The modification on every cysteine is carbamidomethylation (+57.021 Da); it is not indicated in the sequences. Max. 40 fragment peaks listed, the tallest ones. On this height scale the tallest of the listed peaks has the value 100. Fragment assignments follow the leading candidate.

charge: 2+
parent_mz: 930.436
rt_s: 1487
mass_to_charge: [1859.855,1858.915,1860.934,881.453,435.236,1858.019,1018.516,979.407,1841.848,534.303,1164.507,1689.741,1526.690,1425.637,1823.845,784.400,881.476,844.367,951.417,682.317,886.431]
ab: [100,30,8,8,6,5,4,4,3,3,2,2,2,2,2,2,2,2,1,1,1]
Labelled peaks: 1859.86 [parent]; 881.45 [y7]; 435.24 [y3]; 1018.52 [y8]; 979.41 [b9]; 534.30 [y4]; 1689.74 [y14]; 1526.69 [y13]; 1425.64 [b13]; 784.40 [y6]; 951.42 [a9]; 682.32 [b7]
Best hit: LGYGSGFCHPSYVPYR
ID confidence: confident, 99%
Monoisotopic mass: 1858.8461 Da
Share of listed intensity explained: 71%
Backbone bonds with an ion: 8 of 15
Protein: Keratin-associated protein (Krtap13-1, Q8K198)
Taxon: Mus musculus
Observed mass: 1858.857 Da

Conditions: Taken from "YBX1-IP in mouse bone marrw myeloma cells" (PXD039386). Sample organism: Mus musculus. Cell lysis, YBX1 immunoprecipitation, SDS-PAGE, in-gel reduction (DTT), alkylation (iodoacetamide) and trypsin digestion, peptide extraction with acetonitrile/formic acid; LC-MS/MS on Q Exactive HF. Experimental condition: material: bone marrow myeloma cells; treatment: immunoprecipitation with anti-YBX1 antibody; extract: YBX1 immunoprecipitate, in-gel trypsin digest. The peptides result from digestion with trypsin. Setup: Q Exactive HF, CID.